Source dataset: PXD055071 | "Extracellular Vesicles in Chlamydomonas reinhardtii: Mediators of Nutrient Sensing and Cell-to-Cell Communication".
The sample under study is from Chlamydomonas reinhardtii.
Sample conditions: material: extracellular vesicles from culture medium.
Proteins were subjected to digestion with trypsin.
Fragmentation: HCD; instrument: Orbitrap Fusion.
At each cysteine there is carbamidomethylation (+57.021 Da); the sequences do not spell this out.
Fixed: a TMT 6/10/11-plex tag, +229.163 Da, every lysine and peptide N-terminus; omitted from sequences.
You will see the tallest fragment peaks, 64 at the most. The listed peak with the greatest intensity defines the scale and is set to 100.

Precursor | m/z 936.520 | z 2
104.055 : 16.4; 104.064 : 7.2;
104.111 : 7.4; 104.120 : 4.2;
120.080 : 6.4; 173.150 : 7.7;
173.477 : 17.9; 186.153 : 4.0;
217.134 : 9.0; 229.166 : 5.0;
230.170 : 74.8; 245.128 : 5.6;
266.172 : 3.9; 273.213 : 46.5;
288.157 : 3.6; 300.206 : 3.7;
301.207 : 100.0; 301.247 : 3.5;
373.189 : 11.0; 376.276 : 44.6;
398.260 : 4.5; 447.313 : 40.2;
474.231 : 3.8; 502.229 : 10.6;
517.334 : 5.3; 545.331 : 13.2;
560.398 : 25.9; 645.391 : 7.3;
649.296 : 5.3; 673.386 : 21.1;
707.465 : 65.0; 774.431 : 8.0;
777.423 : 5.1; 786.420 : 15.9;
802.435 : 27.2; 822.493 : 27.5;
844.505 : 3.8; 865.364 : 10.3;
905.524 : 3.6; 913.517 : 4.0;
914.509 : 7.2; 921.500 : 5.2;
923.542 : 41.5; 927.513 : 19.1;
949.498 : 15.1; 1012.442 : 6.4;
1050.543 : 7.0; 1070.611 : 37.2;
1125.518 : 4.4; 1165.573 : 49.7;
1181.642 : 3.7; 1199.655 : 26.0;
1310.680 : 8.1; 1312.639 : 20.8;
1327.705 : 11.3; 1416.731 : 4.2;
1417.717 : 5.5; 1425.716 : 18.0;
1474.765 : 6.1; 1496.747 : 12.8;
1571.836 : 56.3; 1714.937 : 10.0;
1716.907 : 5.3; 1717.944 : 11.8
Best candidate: APFQEFTDFLAK, probability 99%
Molecular formula: C84[13C]8H136N16[15N]2O23 | Monoisotopic mass: 1871.0235 Da | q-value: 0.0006 | Measured neutral mass: 1871.025 Da | Order not shown by the fragments: none
Fragment annotation:
104.055 : 16.4 unknown; 104.064 : 7.2 unknown;
104.111 : 7.4 unknown; 104.120 : 4.2 unknown;
120.080 : 6.4 imm F; 173.150 : 7.7 unknown;
173.477 : 17.9 unknown; 186.153 : 4.0 unknown;
217.134 : 9.0 int PF-CO; 229.166 : 5.0 unknown;
230.170 : 74.8 tag ion; 245.128 : 5.6 int PF;
266.172 : 3.9 unknown; 273.213 : 46.5 a1;
288.157 : 3.6 unknown; 300.206 : 3.7 unknown;
301.207 : 100.0 b1; 301.247 : 3.5 unknown;
373.189 : 11.0 int PFQ; 376.276 : 44.6 y1;
398.260 : 4.5 b2; 447.313 : 40.2 y2;
474.231 : 3.8 unknown; 502.229 : 10.6 int PFQE;
517.334 : 5.3 a3; 545.331 : 13.2 b3;
560.398 : 25.9 y3; 645.391 : 7.3 a4;
649.296 : 5.3 int PFQEF; 673.386 : 21.1 b4;
707.465 : 65.0 y4; 774.431 : 8.0 a5;
777.423 : 5.1 y11-H2O(2+); 786.420 : 15.9 y11(2+);
802.435 : 27.2 b5; 822.493 : 27.5 y5;
844.505 : 3.8 unknown; 865.364 : 10.3 unknown;
905.524 : 3.6 y6-H2O; 913.517 : 4.0 unknown;
914.509 : 7.2 unknown; 921.500 : 5.2 a6;
923.542 : 41.5 y6; 927.513 : 19.1 parent-H2O(2+);
949.498 : 15.1 b6; 1012.442 : 6.4 unknown;
1050.543 : 7.0 b7; 1070.611 : 37.2 y7;
1125.518 : 4.4 unknown; 1165.573 : 49.7 b8;
1181.642 : 3.7 y8-H2O; 1199.655 : 26.0 y8;
1310.680 : 8.1 y9-NH3; 1312.639 : 20.8 b9;
1327.705 : 11.3 y9; 1416.731 : 4.2 unknown;
1417.717 : 5.5 unknown; 1425.716 : 18.0 b10;
1474.765 : 6.1 y10; 1496.747 : 12.8 b11;
1571.836 : 56.3 y11; 1714.937 : 10.0 unknown;
1716.907 : 5.3 unknown; 1717.944 : 11.8 unknown